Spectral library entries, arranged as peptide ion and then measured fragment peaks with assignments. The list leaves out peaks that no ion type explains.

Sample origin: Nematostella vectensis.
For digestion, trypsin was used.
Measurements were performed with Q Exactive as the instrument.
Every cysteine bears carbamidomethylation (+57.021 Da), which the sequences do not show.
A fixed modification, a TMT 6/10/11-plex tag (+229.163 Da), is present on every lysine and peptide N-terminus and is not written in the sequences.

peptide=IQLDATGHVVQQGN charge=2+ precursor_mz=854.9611
101.071	7	imm Q
110.071	65	imm H
133.060	7	y1
190.081	6	y2
228.133	6	int VQ
230.169	25	cleaved tag
257.123	4	int QQ
300.130	6	y3-18
301.112	3	y3-17
315.258	4	a1
318.140	4	y3
343.253	7	b1
428.186	7	y4-18
471.311	7	b2
584.393	4	b3
699.420	18	b4
770.457	7	b5
871.505	12	b6
910.516	5	b7-18
928.526	49	b7
1037.590	58	a8
1065.585	100	b8
1136.657	13	a9
1164.653	38	b9
1263.720	17	b10
1391.779	5	b11
Certainty: almost certain, 99%